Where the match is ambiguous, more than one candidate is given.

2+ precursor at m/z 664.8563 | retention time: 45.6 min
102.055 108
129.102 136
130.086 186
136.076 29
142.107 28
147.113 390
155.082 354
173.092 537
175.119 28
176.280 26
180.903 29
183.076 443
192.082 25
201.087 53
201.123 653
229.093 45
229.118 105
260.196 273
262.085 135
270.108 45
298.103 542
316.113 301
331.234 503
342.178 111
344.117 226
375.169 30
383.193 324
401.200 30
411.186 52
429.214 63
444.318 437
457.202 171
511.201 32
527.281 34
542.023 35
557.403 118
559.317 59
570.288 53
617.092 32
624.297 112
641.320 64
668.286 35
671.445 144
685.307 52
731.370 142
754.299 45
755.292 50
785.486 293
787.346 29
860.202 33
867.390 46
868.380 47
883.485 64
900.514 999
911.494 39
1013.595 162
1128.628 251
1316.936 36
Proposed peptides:
1) EADIDNNILALK 99%
PTMs: none | Molecular formula: C57H97N15O21 | Intensity explained: 78% | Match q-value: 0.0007 | Protein match: Band 7 domain-containing protein (CD630_08810, Q18A72) | Position in protein: 278-289 | Precursor neutral mass: 1327.698 Da
Matched peaks:
102.055 → a1
129.102 → y1-H2O
130.086 → y1-NH3
147.113 → y1
173.092 → a2
183.076 → b2-H2O
201.087 → b2
201.123 → DI-CO internal
229.093 → NN internal
229.118 → DI internal
260.196 → y2
298.103 → b3-H2O
316.113 → b3
331.234 → y3
342.178 → NNI internal
344.117 → DNN internal
411.186 → b4-H2O
444.318 → y4
457.202 → IDNN internal
557.403 → y5
671.445 → y6
754.299 → b7-H2O
785.486 → y7
867.390 → b8-H2O
883.485 → y8-NH3
900.514 → y8
1013.595 → y9
1128.628 → y10

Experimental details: Source organism: Clostridioides difficile 630. Recorded for this sample: strain: 630Δerm; genotype: wild type; material: cells; medium: brain heart infusion; treatment: none (control, before nisin); time: 0 min; extract: membrane fraction; method: Q Exactive, top10 DDA. The digest was prepared with trypsin. Fragmentation mode: HCD.